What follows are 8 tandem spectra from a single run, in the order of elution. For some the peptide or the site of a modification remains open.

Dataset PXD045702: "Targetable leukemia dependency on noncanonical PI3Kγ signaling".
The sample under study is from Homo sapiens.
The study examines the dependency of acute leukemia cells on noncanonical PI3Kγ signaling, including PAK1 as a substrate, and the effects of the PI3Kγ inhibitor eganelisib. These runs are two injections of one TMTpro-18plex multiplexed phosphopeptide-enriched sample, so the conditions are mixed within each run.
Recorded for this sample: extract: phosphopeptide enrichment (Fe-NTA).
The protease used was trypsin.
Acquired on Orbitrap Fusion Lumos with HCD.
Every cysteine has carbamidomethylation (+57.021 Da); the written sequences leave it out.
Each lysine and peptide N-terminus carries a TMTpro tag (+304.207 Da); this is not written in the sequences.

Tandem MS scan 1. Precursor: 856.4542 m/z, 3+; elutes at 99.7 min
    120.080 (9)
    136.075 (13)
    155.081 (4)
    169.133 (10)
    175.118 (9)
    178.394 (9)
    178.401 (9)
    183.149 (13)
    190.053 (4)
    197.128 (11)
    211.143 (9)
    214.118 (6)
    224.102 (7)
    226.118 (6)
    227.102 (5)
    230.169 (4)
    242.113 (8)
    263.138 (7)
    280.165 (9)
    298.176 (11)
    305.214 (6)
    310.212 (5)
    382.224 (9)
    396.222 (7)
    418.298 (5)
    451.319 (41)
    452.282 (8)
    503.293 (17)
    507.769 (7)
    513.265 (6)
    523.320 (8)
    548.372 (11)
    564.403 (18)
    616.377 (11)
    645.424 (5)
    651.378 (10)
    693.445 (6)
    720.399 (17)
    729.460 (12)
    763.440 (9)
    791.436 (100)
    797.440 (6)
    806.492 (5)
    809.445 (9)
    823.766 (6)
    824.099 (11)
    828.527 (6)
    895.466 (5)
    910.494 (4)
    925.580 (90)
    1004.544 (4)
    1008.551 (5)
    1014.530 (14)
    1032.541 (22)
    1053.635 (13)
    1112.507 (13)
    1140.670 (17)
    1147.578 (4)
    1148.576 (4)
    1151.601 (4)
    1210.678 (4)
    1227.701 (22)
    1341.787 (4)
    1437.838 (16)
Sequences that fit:
  FAQSAPGS(+79.97)PLSSQPVLITVQR: 98%
Cleavages seen: 14 of 20
Observed mass: 2566.341 Da
Identified fragments:
mz,ion
120.080,imm. F
155.081,internal PG
169.133,internal PV-CO
175.118,y1
183.149,internal PL-CO
197.128,internal PV
211.143,internal PL
226.118,internal QP
280.165,internal PLS-H2O
298.176,internal PLS
305.214,tag ion
310.212,internal PVL
452.282,b1
503.293,y4
513.265,internal PLSSQ
523.320,b2
616.377,y5
651.378,b3
720.399,b4-H2O
729.460,y6
791.436,b5-H2O
809.445,b5
828.527,y7
925.580,y8
1032.541,b8-H3PO4
1053.635,y9
1112.507,b8-H2O
1140.670,y10
1210.678,y11-NH3
1227.701,y11
1437.838,y13

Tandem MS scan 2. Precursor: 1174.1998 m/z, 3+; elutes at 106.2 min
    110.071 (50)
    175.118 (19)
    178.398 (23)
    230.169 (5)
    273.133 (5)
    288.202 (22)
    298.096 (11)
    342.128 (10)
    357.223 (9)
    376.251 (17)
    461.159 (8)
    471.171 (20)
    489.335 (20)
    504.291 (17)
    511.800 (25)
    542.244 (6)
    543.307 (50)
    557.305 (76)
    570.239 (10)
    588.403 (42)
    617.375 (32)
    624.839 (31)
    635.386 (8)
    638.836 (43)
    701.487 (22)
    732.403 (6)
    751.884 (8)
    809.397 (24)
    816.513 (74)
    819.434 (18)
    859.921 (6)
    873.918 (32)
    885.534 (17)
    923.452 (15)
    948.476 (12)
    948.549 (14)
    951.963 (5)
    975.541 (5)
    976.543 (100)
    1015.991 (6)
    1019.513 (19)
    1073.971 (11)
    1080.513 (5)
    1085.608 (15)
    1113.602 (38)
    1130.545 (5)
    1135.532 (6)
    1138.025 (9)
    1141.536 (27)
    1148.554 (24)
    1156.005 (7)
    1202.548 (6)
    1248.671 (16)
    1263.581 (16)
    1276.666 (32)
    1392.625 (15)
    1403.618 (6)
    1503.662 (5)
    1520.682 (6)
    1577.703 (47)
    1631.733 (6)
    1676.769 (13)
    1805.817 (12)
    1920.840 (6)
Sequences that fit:
  ALVLDCHYPEDEVGQEDEAESDIFS(+79.97)IR: 99%
Cleavages seen: 20 of 26
Observed mass: 3519.578 Da
Identified fragments:
mz,ion
110.071,imm. H
175.118,y1
288.202,y2
298.096,internal CH
342.128,internal PED
357.223,y3-H3PO4
376.251,b1
461.159,internal CHY
471.171,internal PEDE
489.335,b2
504.291,y4-H3PO4
557.305,b7++
570.239,internal PEDEV
588.403,b3
617.375,y5-H3PO4
638.836,b8++
701.487,b4
732.403,y6-H3PO4
751.884,b10++
809.397,b11++
816.513,b5
819.434,y7-H3PO4
873.918,b12++
923.452,b13++
948.476,y8-H3PO4
948.549,a6
951.963,b14++
976.543,b6
1015.991,b15++
1019.513,y9-H3PO4
1073.971,y19-H3PO4++
1080.513,b16++
1085.608,a7
1113.602,b7
1138.025,b17++
1141.536,p-H3PO4+++
1148.554,y10-H3PO4
1202.548,b18++
1248.671,a8
1263.581,y11-H3PO4
1276.666,b8
1392.625,y12-H3PO4
1403.618,b22++
1520.682,y13-H3PO4
1577.703,y14-H3PO4
1676.769,y15-H3PO4
1805.817,y16-H3PO4
1920.840,y17-H3PO4

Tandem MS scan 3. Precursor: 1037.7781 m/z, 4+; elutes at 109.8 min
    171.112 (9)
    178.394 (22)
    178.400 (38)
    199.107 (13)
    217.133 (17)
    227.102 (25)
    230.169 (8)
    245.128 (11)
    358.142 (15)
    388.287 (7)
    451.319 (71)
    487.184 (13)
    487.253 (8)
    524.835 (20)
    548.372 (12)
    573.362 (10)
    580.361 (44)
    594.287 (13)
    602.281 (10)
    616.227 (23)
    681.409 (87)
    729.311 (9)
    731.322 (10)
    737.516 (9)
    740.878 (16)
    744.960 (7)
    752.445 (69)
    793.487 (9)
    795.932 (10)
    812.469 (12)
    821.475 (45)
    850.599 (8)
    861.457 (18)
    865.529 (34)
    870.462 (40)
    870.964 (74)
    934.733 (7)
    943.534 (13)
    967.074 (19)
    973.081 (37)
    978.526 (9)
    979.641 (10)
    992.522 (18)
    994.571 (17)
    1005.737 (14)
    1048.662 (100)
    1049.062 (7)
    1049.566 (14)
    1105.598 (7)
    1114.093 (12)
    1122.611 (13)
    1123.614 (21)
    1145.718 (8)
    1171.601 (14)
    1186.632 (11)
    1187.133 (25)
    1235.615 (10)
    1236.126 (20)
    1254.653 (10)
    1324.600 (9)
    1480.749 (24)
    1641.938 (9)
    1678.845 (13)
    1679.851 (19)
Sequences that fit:
  KLES(+79.97)PPPSTNPFLEDEPTPEMEELATEK: 99%
Cleavages seen: 16 of 27
Observed mass: 4147.083 Da
Identified fragments:
mz,ion
171.112,internal PT-CO
199.107,internal PT
217.133,internal PF-CO
227.102,internal EP
245.128,internal PF
358.142,internal PEM
451.319,y1
487.184,internal PEME
487.253,internal PFLE
524.835,b4-H3PO4++
573.362,b5-H3PO4++
580.361,y2
594.287,internal PPPSTN
602.281,internal PFLED
616.227,internal PEMEE
681.409,y3
729.311,internal PEMEEL
731.322,internal PFLEDE
737.516,b1
740.878,y10++
752.445,y4
821.475,b10-H3PO4++
850.599,b2
861.457,b10-H2O++
865.529,y5
870.462,b10++
870.964,b10++ iso1
943.534,b12-H3PO4++
979.641,b3
992.522,b12++
994.571,y6
1048.662,b4-H3PO4
1049.062,b13++
1049.566,b13++ iso1
1105.598,y7-H2O
1123.614,y7
1145.718,b5-H3PO4
1186.632,b16-H3PO4++
1187.133,b16-H3PO4++ iso1
1235.615,b16++
1236.126,b16++ iso1
1254.653,y8
1480.749,y10
1641.938,b10-H3PO4
1678.845,y12
1679.851,y12 iso1

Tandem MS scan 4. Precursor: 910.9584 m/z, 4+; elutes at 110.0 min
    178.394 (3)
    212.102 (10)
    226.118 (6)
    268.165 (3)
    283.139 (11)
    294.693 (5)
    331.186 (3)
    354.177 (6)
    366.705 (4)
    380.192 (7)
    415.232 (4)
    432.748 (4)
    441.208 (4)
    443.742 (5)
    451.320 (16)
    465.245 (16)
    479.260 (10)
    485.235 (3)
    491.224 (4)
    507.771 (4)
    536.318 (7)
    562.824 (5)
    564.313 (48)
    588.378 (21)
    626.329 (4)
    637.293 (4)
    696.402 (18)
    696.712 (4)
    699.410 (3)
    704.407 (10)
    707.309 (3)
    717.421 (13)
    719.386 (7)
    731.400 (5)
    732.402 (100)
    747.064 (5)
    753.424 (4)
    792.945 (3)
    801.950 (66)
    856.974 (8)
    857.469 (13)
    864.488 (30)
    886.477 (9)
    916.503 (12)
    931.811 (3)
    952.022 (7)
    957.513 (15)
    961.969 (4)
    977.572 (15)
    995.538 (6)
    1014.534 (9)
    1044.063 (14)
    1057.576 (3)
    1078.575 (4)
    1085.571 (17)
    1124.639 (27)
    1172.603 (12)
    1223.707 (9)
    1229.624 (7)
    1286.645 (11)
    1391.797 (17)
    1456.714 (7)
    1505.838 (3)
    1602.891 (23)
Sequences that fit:
  CVPAPGAGASGGTS(+79.97)PSATQPNPAVFIFEHK: 98%
Cleavages seen: 24 of 29
Observed mass: 3639.804 Da
Identified fragments:
mz,ion
212.102,internal PN
226.118,internal QP
268.165,internal VPA
283.139,internal NPA
294.693,y2++
354.177,internal PGAGA
380.192,internal PNPA
415.232,internal PAVF
432.748,y4++
441.208,internal TQPN
451.320,y1
465.245,b1
479.260,internal PNPAV
485.235,internal PSATQ
536.318,a2
562.824,y6++
564.313,b2
588.378,y2
626.329,internal PNPAVF
696.402,y9++
699.410,y3-H2O
704.407,a4
717.421,y3
732.402,b4
753.424,y10++
792.945,y11-H2O++
801.950,y11++
856.974,y12-H2O++
857.469,y12-NH3++
864.488,y4
886.477,b6
916.503,y13++
952.022,y14++
957.513,b7
977.572,y5
995.538,y15++
1014.534,b8
1044.063,y16++
1057.576,a9
1078.575,y17-H3PO4++
1085.571,b9
1124.639,y6
1172.603,b10
1223.707,y7
1229.624,b11
1286.645,b12
1391.797,y9
1456.714,b14-H3PO4
1505.838,y10
1602.891,y11

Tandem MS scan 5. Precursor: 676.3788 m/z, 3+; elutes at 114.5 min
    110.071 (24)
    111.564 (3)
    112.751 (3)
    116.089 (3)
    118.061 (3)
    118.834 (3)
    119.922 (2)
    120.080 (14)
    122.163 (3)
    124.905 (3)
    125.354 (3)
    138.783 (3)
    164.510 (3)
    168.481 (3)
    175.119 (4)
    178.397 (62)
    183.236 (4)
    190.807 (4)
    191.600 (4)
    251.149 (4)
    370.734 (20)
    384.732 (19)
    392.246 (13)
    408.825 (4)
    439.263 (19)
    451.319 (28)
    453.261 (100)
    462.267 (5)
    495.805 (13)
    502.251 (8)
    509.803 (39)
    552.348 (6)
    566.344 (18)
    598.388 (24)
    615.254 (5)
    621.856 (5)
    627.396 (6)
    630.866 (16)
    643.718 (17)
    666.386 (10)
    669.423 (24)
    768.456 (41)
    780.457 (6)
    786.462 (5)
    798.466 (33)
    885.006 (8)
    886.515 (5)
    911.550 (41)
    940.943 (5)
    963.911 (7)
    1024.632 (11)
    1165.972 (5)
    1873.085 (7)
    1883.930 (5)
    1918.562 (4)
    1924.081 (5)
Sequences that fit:
  SPPS(+79.97)LHLLEAFK: 90%
  S(+79.97)PPSLHLLEAFK: 5%
These differ only in where the modification sits.
Cleavages seen: 7 of 11
Observed mass: 2026.115 Da
Identified fragments for the first candidate:
mz,ion
110.071,imm. H
120.080,imm. F
251.149,internal LH
392.246,b1
451.319,y1
453.261,b6-H3PO4++
502.251,b6++
509.803,b7-H3PO4++
566.344,b8-H3PO4++
598.388,y2
630.866,b9-H3PO4++
643.718,p-H3PO4+++
666.386,b10-H3PO4++
669.423,y3
768.456,b5-H3PO4
780.457,y4-H2O
798.466,y4
911.550,y5
1024.632,y6

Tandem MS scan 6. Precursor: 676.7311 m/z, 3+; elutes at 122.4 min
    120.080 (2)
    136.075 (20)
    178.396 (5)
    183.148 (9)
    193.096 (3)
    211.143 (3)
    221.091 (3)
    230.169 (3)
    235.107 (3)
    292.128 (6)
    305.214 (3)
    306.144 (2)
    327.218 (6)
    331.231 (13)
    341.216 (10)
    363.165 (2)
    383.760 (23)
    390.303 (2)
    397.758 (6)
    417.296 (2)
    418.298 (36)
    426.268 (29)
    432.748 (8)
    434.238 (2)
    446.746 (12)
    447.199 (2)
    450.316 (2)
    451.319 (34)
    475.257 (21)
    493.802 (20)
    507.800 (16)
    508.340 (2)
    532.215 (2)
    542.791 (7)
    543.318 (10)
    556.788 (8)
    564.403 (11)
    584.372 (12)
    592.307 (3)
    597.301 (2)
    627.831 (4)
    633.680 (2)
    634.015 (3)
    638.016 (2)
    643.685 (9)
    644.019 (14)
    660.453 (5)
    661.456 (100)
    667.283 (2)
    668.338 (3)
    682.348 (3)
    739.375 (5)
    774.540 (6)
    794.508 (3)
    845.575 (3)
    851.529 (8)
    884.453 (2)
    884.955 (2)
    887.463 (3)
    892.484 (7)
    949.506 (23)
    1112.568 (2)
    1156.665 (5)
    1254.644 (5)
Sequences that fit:
  IPS(+79.97)PLGYAAIPIK: 99%
Cleavages seen: 10 of 12
Observed mass: 2027.171 Da
Identified fragments:
mz,ion
136.075,imm. Y
183.148,internal PL-CO
193.096,internal GY-CO
211.143,internal PL
221.091,internal GY
235.107,internal YA
292.128,internal GYA
305.214,tag ion
306.144,internal YAA
331.231,y3++
363.165,internal GYAA
390.303,a1
418.298,b1
451.319,y1
532.215,internal PS(+79.97)PLG
564.403,y2
584.372,b3-H3PO4
661.456,y3
682.348,b3
774.540,y4
794.508,b5-H3PO4
845.575,y5
851.529,b6-H3PO4
892.484,b5
949.506,b6
1112.568,b7
1156.665,b9-H3PO4
1254.644,b9

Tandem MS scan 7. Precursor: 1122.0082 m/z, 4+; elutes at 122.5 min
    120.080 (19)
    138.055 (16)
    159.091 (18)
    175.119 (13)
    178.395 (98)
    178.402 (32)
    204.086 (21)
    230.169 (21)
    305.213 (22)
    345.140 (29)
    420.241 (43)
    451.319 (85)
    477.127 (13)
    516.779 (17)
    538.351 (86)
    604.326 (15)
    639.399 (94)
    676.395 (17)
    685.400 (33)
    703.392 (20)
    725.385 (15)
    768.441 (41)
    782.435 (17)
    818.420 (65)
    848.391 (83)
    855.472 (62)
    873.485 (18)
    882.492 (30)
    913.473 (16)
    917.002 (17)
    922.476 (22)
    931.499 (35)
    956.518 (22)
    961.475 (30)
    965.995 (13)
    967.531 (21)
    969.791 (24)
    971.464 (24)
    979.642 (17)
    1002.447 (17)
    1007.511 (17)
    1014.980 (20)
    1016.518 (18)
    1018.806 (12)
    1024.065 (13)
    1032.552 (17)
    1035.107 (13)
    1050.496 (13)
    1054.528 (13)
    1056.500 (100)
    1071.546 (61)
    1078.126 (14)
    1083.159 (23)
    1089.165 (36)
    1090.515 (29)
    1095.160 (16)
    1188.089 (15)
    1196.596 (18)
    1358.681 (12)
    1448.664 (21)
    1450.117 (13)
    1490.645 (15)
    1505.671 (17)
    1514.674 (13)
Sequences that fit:
  KLEFS(+79.97)SS(+79.97)PDSLSTINDWDDMDDFDTSETSK: 20%
  KLEFSSS(+79.97)PDS(+79.97)LSTINDWDDMDDFDTSETSK: 15%
  KLEFSS(+79.97)S(+79.97)PDSLSTINDWDDMDDFDTSETSK: 15%
  KLEFSSS(+79.97)PDSLS(+79.97)TINDWDDMDDFDTSETSK: 10%
  none of these: 40%
These differ only in where the modification sits.
Observed mass: 4484.004 Da
Identified fragments for the first candidate:
mz,ion
120.080,imm. F
159.091,imm. W
305.213,tag ion
451.319,y1
477.127,internal DDMD
538.351,y2
639.399,y3
725.385,b7-H3PO4++
768.441,y4
855.472,y5
956.518,y6
971.464,b11-H2O++
979.642,b3
1014.980,b12-H2O++
1054.528,y7-NH3
1071.546,y7
1196.596,b16-H3PO4++
1448.664,y10

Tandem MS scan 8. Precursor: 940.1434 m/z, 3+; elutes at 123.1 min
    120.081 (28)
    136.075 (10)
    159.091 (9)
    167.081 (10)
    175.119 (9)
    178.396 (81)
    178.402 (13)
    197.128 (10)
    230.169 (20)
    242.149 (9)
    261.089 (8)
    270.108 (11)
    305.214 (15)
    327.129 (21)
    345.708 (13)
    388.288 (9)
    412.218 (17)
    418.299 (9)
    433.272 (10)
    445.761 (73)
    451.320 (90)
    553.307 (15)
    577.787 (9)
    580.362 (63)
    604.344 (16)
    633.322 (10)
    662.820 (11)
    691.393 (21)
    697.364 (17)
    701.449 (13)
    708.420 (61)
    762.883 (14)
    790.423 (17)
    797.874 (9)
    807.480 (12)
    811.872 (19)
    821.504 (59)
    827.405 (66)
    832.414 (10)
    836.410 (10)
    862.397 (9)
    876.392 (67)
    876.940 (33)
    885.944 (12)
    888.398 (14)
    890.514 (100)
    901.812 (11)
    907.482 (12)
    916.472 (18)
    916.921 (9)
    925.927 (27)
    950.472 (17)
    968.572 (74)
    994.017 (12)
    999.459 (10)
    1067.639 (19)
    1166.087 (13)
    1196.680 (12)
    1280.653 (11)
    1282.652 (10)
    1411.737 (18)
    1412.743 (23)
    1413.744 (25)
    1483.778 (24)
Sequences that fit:
  RQAFT(+79.97)PSSTMMEVFLQEK: 98%
Cleavages seen: 8 of 17
Observed mass: 2817.408 Da
Identified fragments:
mz,ion
120.081,imm. F
242.149,internal LQ
261.089,internal ME
305.214,tag ion
345.708,y3-H2O++
445.761,b5-H3PO4++
451.320,y1
577.787,b7-H2O++
580.362,y2
691.393,y3-NH3
697.364,b10-H3PO4++
708.420,y3
762.883,b11-H3PO4++
807.480,b4
811.872,b11++
821.504,y4
827.405,b12-H3PO4++
876.392,b12++
876.940,b13-H3PO4++
890.514,b5-H3PO4
907.482,p-H3PO4+++
916.921,b13-H2O++
925.927,b13++
950.472,b14-H3PO4++
968.572,y5
999.459,b14++
1067.639,y6
1196.680,y7